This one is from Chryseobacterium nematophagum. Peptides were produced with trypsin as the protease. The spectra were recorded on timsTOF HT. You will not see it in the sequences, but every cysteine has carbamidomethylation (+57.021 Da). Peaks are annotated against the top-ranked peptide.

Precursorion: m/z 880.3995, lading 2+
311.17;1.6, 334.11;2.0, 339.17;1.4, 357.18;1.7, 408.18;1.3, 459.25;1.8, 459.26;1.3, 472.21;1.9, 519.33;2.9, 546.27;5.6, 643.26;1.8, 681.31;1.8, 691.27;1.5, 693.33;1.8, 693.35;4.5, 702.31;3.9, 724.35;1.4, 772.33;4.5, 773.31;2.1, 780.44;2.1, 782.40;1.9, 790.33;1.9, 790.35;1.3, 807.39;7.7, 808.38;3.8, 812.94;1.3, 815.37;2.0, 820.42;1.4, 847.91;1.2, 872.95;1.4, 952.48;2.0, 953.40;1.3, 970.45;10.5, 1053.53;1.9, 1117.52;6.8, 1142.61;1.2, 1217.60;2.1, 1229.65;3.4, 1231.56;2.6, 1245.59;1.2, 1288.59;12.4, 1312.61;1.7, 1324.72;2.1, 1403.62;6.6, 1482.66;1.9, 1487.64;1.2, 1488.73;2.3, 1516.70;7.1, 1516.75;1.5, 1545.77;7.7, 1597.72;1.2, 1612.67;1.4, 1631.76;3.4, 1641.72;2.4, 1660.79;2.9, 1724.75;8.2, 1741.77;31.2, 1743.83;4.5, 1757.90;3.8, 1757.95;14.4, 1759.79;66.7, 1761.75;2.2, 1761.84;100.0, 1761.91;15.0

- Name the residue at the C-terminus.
  Arginine, i.e. R.

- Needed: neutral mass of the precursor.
  From (m/z − 1.00728) × 2 we get 1758.784 Da.

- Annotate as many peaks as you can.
  m/z 357.18: b3
m/z 459.25: y3
m/z 472.21: b4
m/z 546.27: y4
m/z 643.26: b6
m/z 693.35: y5
m/z 702.31: y11++
m/z 772.33: b7-H2O
m/z 773.31: b7-NH3
m/z 790.33: b7
m/z 807.39: y6
m/z 953.40: b8
m/z 970.45: y7
m/z 1117.52: y8
m/z 1231.56: y9
m/z 1288.59: y10
m/z 1403.62: y11
m/z 1516.70: y12
m/z 1759.79: p

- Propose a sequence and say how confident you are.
  1) ENIDGNFYNFSFHR: high

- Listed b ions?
  b3, b4, b6, b7 and b8.

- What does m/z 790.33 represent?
  At m/z 790.33 the ion is b7, which denotes the first 7 residues (ENIDGNF), charge 1+.

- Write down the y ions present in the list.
  y3, y4, y5, y6, y7, y8, y9, y10, y11 and y12.